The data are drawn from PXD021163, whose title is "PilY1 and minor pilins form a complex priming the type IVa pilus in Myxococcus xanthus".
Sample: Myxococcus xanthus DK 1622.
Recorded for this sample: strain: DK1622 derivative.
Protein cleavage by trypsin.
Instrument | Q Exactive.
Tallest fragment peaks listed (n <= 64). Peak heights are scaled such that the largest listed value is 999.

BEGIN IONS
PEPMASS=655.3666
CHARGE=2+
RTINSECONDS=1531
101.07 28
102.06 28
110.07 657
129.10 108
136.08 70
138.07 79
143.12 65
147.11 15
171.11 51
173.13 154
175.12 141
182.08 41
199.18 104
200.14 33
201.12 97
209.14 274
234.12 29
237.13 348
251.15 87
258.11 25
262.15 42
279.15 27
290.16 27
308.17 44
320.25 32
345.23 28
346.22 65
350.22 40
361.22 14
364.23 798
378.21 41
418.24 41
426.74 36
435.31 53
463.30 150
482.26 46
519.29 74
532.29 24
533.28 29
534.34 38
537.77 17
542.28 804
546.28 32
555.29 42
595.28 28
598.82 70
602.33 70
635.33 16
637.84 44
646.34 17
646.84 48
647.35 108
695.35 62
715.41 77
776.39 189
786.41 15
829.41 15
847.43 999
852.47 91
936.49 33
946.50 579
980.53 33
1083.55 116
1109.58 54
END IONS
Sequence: LLHVAEQTGVSR - 99%
Chemical formula: C56H96N18O18; Precursor error: +2.8 ppm; Bond coverage: 11 of 11; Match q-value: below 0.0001; Source protein: Methylmalonyl-CoA mutase, beta subunit (mutA, Q1DA38); Position in protein: 155-166; Protein's organism: Myxococcus xanthus; Stretches of unproven order: none
Assigned peaks: {"175.12": "y1", "262.15": "y2", "361.22": "y3", "418.24": "y4", "519.29": "y5", "647.35": "y6", "776.39": "y7", "847.43": "y8", "946.50": "y9", "1083.55": "y10", "542.28": "y10++", "598.82": "y11++", "364.23": "b3", "463.30": "b4", "534.34": "b5", "829.41": "y8-H2O", "533.28": "y10-H2O++", "346.22": "b3-H2O", "199.18": "a2", "435.31": "a4", "143.12": "VA-CO internal", "171.11": "VA internal", "209.14": "HV-CO internal", "237.13": "HV internal", "251.15": "LH internal", "308.17": "HVA internal", "350.22": "LHV internal", "101.07": "Q immonium", "102.06": "E immonium", "110.07": "H immonium"}